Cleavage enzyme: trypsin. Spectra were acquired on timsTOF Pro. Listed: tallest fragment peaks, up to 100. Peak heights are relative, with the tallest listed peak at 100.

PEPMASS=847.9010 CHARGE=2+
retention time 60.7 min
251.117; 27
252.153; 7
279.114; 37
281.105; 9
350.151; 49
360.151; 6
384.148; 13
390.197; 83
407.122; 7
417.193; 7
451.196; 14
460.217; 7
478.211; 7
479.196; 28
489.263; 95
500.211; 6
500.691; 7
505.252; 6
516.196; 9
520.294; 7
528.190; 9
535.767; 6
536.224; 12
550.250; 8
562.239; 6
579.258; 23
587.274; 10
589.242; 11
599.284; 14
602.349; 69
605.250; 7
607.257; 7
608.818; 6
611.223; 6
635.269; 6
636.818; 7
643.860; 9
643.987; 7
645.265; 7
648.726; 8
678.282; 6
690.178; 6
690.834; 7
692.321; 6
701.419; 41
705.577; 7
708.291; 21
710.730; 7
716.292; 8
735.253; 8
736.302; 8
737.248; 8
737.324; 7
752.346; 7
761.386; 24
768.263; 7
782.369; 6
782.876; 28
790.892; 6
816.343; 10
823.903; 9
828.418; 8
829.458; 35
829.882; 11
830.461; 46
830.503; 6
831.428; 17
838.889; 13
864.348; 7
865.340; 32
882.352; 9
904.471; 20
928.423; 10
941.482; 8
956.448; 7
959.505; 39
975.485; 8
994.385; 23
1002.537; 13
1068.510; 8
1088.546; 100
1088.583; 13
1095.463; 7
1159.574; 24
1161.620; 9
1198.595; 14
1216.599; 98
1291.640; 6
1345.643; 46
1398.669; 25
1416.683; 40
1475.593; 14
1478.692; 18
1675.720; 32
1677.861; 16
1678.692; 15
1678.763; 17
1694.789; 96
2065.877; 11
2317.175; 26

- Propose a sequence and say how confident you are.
  MFAEGAEEEVIVGDAK [99%]

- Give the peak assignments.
  251.12 → a2
279.11 → b2
350.15 → b3
390.20 → y4
479.20 → b4
489.26 → y5
535.77 → y10-H2O²⁺
536.22 → b5
579.26 → a6
589.24 → b6-H2O
602.35 → y6
607.26 → b6
608.82 → y12²⁺
701.42 → y7
736.30 → b7
782.37 → y15²⁺
830.46 → y8
838.89 → precursor-H2O²⁺
865.34 → b8
941.48 → y9-H2O
959.51 → y9
994.39 → b9
1088.55 → y10
1159.57 → y11
1198.60 → y12-H2O
1216.60 → y12
1345.64 → y13
1398.67 → y14-H2O
1416.68 → y14
1694.79 → precursor

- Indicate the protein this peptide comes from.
  Complement component 4 (A0A8C7VTG4, Oncorhynchus mykiss), residues 435 to 450; it is shared, with other genes numbering 4.

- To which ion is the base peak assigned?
  m/z 1088.546 is assigned as y10, that is, the last 10 residues (EEEVIVGDAK), charge 1+.